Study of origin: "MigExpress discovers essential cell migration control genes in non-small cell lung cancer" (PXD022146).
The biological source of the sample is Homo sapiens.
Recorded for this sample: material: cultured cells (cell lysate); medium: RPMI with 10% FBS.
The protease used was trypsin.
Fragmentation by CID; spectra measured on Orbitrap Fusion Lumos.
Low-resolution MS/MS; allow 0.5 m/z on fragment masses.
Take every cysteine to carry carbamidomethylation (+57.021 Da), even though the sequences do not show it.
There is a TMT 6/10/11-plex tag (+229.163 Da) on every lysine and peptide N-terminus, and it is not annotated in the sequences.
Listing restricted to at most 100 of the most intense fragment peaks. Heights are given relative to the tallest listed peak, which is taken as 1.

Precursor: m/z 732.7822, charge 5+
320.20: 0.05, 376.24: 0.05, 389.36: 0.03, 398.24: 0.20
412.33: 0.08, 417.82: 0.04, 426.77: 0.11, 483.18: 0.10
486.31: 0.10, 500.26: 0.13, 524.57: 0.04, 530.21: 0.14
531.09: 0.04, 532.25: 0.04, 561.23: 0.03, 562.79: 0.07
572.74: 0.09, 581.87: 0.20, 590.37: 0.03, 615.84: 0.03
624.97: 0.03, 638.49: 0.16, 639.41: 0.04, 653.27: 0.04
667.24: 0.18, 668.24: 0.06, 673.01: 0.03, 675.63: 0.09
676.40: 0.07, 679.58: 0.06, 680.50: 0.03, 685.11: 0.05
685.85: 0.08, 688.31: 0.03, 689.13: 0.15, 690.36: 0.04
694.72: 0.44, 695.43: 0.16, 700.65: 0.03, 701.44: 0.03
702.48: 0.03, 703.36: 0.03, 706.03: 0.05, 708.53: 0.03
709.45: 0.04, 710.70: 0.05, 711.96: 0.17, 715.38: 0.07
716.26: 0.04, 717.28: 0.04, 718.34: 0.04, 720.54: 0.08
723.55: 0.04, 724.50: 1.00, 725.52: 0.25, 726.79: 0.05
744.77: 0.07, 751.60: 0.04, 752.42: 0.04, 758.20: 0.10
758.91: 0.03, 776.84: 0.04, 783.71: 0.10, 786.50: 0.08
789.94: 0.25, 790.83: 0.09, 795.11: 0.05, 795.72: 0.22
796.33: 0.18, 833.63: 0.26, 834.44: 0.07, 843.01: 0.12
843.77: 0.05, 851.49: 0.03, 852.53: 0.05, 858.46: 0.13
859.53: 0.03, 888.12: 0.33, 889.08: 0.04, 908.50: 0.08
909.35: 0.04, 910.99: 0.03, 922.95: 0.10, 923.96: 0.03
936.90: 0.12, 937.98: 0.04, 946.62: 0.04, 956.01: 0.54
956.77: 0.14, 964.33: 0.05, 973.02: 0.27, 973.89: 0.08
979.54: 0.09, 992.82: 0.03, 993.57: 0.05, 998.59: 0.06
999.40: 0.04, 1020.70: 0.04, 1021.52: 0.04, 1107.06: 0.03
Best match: ANDHQGFYLLNSIIEHMPPESVDQYRK
Est. probability: 99%
Modifications: only the fixed ones
Calculated mass: 3658.8608 Da
Matched intensity: 54%
Bond coverage: 15 of 26
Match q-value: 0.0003
Observed mass: 3658.875 Da
Ions assigned: 376.24 -> y1, 398.24 -> b2-17 or b5^2, 412.33 -> y4^2, 426.77 -> b6^2, 500.26 -> b7^2, 530.21 -> b3, 531.09 -> b3 M+1, 581.87 -> b8^2, 638.49 -> b9^2, 667.24 -> b4, 668.24 -> b4 M+1, 694.72 -> b16^3 or b10^2, 695.43 -> y3, 724.50 -> y10^2, 758.20 -> y17^3, 789.94 -> y11^2 or y18-18^3, 833.63 -> y19^3, 843.01 -> b13-18^2, 858.46 -> y12^2, 888.12 -> y20^3, 922.95 -> y13^2, 936.90 -> y21^3, 956.01 -> y22^3, 973.02 -> b15^2, 979.54 -> y14^2